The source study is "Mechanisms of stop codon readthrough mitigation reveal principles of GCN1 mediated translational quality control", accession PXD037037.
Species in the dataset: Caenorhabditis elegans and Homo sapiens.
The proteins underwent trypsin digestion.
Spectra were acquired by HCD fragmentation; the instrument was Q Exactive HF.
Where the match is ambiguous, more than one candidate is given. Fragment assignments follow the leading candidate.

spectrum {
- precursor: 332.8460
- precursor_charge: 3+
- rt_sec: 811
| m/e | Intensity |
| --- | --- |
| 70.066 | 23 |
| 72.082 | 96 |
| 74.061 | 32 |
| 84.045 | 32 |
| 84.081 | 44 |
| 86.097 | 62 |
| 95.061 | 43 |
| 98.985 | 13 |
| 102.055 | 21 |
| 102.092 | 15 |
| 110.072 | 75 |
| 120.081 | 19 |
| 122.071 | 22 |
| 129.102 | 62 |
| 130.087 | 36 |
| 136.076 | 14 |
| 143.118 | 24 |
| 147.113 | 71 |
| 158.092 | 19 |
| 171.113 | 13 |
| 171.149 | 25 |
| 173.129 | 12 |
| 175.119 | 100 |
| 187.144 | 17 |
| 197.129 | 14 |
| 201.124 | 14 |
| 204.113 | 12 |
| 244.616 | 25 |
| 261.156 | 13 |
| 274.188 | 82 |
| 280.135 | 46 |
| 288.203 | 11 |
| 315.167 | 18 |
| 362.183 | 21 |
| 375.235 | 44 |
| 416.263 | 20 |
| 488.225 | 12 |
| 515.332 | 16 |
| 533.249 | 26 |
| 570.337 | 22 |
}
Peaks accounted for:
175.119	y1 +R
274.188	y2 +V
375.235	y3 +T
158.092	y1-NH3
362.183	b3-H2O
533.249	b5-H2O
102.055	a1
173.129	internal-TV-CO
201.124	internal-TV
72.082	immonium V
74.061	immonium T
84.045	immonium E-H2O
86.097	immonium L/I
110.072	immonium H
Match: ELHGNATVR
Certainty: fairly high, 90%
Chemical formula: C41H69N15O14
Precursor error: +1.3 ppm
Backbone bonds with an ion: 3 of 8
Measured neutral mass: 995.516 Da
Residues the ladder does not order: E1-A6